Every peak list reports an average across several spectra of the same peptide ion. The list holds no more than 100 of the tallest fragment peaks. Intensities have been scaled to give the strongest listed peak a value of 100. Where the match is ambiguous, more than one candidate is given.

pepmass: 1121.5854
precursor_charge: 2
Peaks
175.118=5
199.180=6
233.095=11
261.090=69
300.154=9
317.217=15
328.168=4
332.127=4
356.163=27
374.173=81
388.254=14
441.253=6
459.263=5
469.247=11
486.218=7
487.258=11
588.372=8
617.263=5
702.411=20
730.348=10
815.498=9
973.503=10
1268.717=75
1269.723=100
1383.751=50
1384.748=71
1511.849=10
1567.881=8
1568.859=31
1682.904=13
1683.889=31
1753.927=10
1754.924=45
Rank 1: EMLIADGI(ox)DPNELLNSLAAVK
Confidence: firm, 99%
Mods: oxidation on I8
Peaks accounted for: 1269.72 y12 13C | 374.17 b3 | 1268.72 y12 | 1384.75 y13 13C | 261.09 b2 | 1383.75 y13 | 356.16 b3-18 | 702.41 y7 | 317.22 y3 | 388.25 y4 | 233.10 a2 | 487.26 b4 | 469.25 b4-18 | 730.35 b7 | 815.50 y8 | 300.15 int. IAD | 588.37 y6 | 459.26 a4

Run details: Derived from Escherichia coli. Fragment ions were generated by HCD.